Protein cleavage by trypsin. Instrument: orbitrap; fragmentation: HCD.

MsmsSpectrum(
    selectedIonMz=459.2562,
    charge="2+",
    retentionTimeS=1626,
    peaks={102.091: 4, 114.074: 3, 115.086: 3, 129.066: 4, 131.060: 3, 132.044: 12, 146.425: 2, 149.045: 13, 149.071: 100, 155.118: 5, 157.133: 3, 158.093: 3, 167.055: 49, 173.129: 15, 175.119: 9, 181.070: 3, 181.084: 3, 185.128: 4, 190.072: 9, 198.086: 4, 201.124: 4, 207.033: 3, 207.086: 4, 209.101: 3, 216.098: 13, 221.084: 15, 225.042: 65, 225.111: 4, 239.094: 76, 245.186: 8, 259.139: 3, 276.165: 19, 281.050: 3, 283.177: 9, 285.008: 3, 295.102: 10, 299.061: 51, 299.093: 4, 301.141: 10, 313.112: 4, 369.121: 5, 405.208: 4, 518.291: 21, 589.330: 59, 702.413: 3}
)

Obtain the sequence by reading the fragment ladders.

The precursor is at m/z 459.2562, its charge is 2+, and its neutral mass is 916.498 Da.

y ions: C-terminus first, starting mass water plus a proton (19.018):
y1 175.119: +156.101 = R
y2 276.165: +101.046 = T
y3 405.208: +129.043 = a mass that would fit E
y4 518.291: +113.083 = L/I
y5 589.330: +71.039 = A
y6 702.413: +113.083 = L/I
Subtract the last y ion from the whole peptide (MH+): 215.09 = a gap that fits N + T, or Q + S (order open)

Here is the b series, read from the N-terminus and starting from a proton (1.007):
b ion 129.066: +128.059 = a gap that fits Q, or A + G (order open)
b ion 216.098: +87.032 = S

From these steps alone: (128.059 Da)SLAL(129.043 Da)TR. Read L as L or I.

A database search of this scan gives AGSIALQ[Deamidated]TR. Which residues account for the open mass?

AG weighs 128.059, for the gap of 128.059.
Q[Deamidated] weighs 129.043, for the gap of 129.043.
Whole peptide: calculated 916.498 Da, measured 916.498.

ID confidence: secure
Marked peaks: b2 (129.066), y1-17 (158.093), y1 (175.119), b3-18 (198.086), b3 (216.098), y2-17 (259.139), y2 (276.165), y3 (405.208), y4 (518.291), y5 (589.330), y6 (702.413)